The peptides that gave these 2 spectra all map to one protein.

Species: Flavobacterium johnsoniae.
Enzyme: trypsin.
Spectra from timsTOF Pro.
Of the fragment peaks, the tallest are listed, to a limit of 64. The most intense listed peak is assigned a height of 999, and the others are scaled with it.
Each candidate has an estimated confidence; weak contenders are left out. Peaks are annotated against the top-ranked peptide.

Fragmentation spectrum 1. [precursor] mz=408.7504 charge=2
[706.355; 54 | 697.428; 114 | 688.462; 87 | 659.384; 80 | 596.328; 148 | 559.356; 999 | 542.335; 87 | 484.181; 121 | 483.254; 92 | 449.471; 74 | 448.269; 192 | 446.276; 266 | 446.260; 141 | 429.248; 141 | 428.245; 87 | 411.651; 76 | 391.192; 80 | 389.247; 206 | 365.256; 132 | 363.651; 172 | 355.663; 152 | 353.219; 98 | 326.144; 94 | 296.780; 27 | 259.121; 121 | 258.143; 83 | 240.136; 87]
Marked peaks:
  389.247 y3 +ITR
  446.276 y4 +G
  559.356 y5 +L
  258.143 b2 +EK
  428.245 b4 +LG
  429.248 y4-NH3
  542.335 y5-NH3
  240.136 b2-H2O
  353.219 b3-H2O
Shortlist:
* EKLGITR [fairly high, 90%]

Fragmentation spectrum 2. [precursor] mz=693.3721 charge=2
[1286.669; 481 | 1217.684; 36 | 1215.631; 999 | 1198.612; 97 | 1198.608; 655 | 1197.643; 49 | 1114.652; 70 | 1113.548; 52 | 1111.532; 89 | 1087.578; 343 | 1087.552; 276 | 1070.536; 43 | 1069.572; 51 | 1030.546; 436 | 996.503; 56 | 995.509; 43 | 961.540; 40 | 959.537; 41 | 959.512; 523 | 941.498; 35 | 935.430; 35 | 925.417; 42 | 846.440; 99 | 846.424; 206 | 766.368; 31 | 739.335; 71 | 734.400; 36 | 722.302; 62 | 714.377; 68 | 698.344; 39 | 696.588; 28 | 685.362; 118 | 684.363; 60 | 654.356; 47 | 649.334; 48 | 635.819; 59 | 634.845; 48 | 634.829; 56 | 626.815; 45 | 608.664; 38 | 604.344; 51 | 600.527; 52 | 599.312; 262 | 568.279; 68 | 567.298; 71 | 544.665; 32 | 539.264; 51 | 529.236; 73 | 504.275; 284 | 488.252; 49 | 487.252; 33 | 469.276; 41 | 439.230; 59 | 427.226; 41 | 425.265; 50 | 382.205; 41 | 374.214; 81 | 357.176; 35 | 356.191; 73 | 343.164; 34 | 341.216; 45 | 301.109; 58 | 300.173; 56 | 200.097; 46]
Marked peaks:
  504.275 y4
  846.424 y7 +NEV
  959.512 y8 +L
  1030.546 y9 +A
  1087.578 y10 +G
  1215.631 y11 +Q
  1286.669 y12 +A
  356.191 b4
  427.226 b5 +A
  654.356 b7 +LN
  996.503 b10 +EVN
  1111.532 b11 +D
  487.252 y4-NH3
  714.377 y6-H2O
  941.498 y8-H2O
  1069.572 y10-H2O
  1070.536 y10-NH3
  1198.608 y11-NH3
  599.312 y11-H2O^2+
  634.829 y12-H2O^2+
  766.368 b8-NH3
  684.363 parent-H2O^2+
  357.176 internal LNE
Shortlist:
* VAQGALNEVNDKK [high, 99%]

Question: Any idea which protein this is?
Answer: TonB-linked outer membrane protein, SusC/RagA family (SAMN05444388_10450, A0A1M5M556).

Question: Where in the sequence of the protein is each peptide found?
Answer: EKLGITR (522-528), VAQGALNEVNDKK (823-835).

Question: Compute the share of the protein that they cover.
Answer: 20 of 1000 residues covered (2%).